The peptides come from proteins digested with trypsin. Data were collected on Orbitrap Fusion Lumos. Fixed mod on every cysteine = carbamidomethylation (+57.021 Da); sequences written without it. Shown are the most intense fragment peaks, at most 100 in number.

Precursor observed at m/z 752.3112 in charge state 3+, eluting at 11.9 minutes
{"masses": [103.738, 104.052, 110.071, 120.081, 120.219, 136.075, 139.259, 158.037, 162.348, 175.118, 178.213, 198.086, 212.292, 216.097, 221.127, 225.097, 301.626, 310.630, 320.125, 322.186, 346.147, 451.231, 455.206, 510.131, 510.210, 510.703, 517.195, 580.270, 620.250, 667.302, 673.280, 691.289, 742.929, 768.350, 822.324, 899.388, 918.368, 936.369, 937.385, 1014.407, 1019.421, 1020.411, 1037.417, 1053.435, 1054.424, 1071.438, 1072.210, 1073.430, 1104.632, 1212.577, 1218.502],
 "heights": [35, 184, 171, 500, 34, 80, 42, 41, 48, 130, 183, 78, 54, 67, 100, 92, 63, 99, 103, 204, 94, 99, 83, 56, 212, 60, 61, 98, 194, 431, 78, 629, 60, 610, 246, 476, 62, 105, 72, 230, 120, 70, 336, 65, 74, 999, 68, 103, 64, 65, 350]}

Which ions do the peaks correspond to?
| m/z | ion |
|---|---|
| 175.118 | y(1) +R |
| 322.186 | y(2) +F |
| 451.231 | y(3) +E |
| 580.270 | y(4) +E |
| 667.302 | y(5) +S |
| 768.350 | y(6) +T |
| 225.097 | b(2) +HS |
| 620.250 | b(5) +FTM(+15.99) |
| 310.630 | b(5)^2+ |
| 691.289 | b(6) +A |
| 346.147 | b(6)^2+ |
| 822.324 | b(7) +M |
| 936.369 | b(8) +N |
| 455.206 | b(4)-H2O |
| 301.626 | b(5)-H2O^2+ |
| 673.280 | b(6)-H2O |
| 918.368 | b(8)-H2O |
| 320.125 | internal TM(+15.99)A |
| 104.052 | imm(M) |
| 110.071 | imm(H) |
| 120.081 | imm(F) |

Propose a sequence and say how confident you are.
#1 HSFTM(+15.99)AMNAFGEM(+15.99)TSEEFR (confidence 90%)
#2 HSFTM(+15.99)AM(+15.99)NAFGEMTSEEFR (confidence 5%)
Localization is not certain.

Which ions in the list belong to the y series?
y1, y2, y3, y4, y5 and y6.

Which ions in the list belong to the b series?
b2, b5, b6, b7 and b8.

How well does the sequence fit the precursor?
Theory gives m/z 752.3116; the error is then -0.5 ppm.